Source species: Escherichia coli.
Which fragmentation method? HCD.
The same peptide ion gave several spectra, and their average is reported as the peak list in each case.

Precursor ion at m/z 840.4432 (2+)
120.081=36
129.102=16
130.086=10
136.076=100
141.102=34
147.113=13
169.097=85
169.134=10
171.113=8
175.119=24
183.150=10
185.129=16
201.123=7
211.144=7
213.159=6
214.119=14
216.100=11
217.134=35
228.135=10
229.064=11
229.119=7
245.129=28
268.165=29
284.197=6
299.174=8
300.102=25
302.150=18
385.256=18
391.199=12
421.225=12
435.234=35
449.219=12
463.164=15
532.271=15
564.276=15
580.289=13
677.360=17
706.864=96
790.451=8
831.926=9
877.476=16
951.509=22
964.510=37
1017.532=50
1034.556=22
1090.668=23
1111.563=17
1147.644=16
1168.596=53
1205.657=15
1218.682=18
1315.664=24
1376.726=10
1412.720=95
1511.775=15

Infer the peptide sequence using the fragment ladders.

The uncharged mass of the precursor at m/z 840.4432 (2+) is 1678.872 Da.

The y series goes from the C-terminus, and its starting value is water plus a proton (19.018):
y1 175.119: +156.101 = R
y3 435.234: +260.115 = a gap that fits L/I + M(+15.99), or P + Y (order open)
y4 564.276: +129.042 = E
y5 677.360: +113.084 = L/I
y6 790.451: +113.091 = L/I
y7 877.476: +87.025 = S
y8 964.510: +87.034 = S
y10 1168.596: +204.086 = a gap that fits F + G (order open)
y11 1315.664: +147.068 = F
y12 1412.720: +97.056 = P
y13 1511.775: +99.055 = V
From the final y ion to the full peptide (MH+): 168.10 = a gap that fits A + P (order open)

b ladder as read from the N-terminus, with a proton (1.007) as the base:
b2 169.097: +168.090 = a gap that fits A + P (order open)
b3 268.165: +99.068 = V

The steps fix [168.090 Da]VPF[204.086 Da]SSLLE[260.115 Da]R, where a mass stands for residues that they leave open. L = Leu or Ile.

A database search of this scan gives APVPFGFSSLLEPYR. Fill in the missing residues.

168.090: AP, 168.090 by calculation
204.086: GF, 204.090 by calculation
260.115: PY, 260.116 by calculation
The whole peptide comes to 1678.872 Da, against 1678.872 measured.

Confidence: 0.99
Interpreted peaks: 136.076 is Imm-Y; 706.864 is y12++; 1412.720 is y12; 169.097 is b2; 1168.596 is y10; 964.510 is y8; 120.081 is Imm-F; 217.134 is internal PF-CO; 435.234 is y3; 141.102 is a2; 268.165 is b3; 245.129 is internal PF; 1315.664 is y11; 175.119 is y1; 302.150 is internal PFG; 677.360 is y5; 877.476 is y7; 564.276 is y4; 1511.775 is y13; 449.219 is internal PFGF; 831.926 is precursor-NH3++; 790.451 is y6; 201.123 is internal SL